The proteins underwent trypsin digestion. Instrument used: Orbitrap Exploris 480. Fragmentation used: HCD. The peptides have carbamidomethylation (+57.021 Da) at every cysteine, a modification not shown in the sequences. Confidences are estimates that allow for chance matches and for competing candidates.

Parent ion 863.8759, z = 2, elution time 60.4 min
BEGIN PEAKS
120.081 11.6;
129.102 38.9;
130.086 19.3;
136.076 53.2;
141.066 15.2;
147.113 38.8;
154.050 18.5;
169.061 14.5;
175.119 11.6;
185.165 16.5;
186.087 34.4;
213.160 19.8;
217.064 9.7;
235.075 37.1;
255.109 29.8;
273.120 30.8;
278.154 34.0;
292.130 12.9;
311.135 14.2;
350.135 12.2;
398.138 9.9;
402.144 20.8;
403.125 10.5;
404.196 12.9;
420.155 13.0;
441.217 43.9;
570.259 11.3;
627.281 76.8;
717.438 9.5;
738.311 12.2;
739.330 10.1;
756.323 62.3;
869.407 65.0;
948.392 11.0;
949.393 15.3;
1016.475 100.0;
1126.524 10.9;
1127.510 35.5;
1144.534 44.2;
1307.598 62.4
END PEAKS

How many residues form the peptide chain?
Peptide length = 14 residues.

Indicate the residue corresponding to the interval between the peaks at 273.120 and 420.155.
The two peaks differ by 147.035; this matches methionine (M) with oxidation, residue mass 147.035.

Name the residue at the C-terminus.
Lysine, written K.

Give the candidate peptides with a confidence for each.
ANSM(ox)YQFLEGEYMK
How sure: high

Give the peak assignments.
120.081 immonium F; 129.102 y1-H2O; 130.086 y1-NH3; 136.076 immonium Y; 147.113 y1; 169.061 b2-NH3; 186.087 b2; 217.064 internal-SM(ox)-H2O; 235.075 internal-SM(ox); 255.109 b3-H2O; 273.120 b3; 278.154 y2; 292.130 internal-YQ; 350.135 internal-GEY; 398.138 internal-SM(ox)Y; 402.144 b4-H2O; 403.125 b4-NH3; 420.155 b4; 441.217 y3; 570.259 y4; 627.281 y5; 738.311 y6-H2O; 756.323 y6; 869.407 y7; 1016.475 y8; 1126.524 y9-H2O; 1127.510 y9-NH3; 1144.534 y9; 1307.598 y10